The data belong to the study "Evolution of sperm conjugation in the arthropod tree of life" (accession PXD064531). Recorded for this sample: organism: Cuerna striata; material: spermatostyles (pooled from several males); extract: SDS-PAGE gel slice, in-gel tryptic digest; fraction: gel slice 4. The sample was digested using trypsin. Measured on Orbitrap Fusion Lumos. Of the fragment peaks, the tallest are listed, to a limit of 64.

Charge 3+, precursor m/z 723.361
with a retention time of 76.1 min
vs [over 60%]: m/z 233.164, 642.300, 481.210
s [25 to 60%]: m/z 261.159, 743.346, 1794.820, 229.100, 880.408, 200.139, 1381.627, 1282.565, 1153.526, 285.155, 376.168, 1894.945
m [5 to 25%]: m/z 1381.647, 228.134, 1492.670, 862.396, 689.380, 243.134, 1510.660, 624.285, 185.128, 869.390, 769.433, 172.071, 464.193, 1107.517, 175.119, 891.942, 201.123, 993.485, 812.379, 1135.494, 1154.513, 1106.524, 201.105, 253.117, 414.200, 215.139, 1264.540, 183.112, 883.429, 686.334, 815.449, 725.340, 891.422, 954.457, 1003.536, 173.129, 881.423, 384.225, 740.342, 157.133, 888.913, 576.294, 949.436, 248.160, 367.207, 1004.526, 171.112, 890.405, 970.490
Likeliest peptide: LFIGNLEVEC[Carbamidomethyl]LHTPC[Carbamidomethyl]HTK
Match confidence: high, 99%
Modified residues: carbamidomethylation on C10 and carbamidomethylation on C15
Bond coverage: 13 of 17
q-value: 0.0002
Observed mass: 2167.061 Da
Order not shown by the fragments: L1-F2, P14-H16, T17-K18
Fragment matches:
| m/z | ion |
|---|---|
| 171.112 | internal IG |
| 172.071 | internal GN |
| 200.139 | internal NL-CO |
| 215.139 | internal LE-CO |
| 228.134 | internal NL |
| 233.164 | a2 |
| 243.134 | internal LE |
| 248.160 | y2 |
| 261.159 | b2 |
| 285.155 | internal IGN |
| 367.207 | y3-H2O |
| 414.200 | internal GNLE |
| 624.285 | y5-H2O |
| 642.300 | y5 |
| 725.340 | y6-H2O |
| 743.346 | y6 |
| 812.379 | y13²⁺ |
| 862.396 | y7-H2O |
| 869.390 | y14²⁺ |
| 880.408 | y7 |
| 883.429 | b15-H2O²⁺ |
| 888.913 | y15-H2O²⁺ |
| 954.457 | y16²⁺ |
| 993.485 | y8 |
| 1135.494 | y9-H2O |
| 1153.526 | y9 |
| 1264.540 | y10-H2O |
| 1282.565 | y10 |
| 1381.627 | y11 |
| 1492.670 | y12-H2O |
| 1510.660 | y12 |
| 1794.820 | y15 |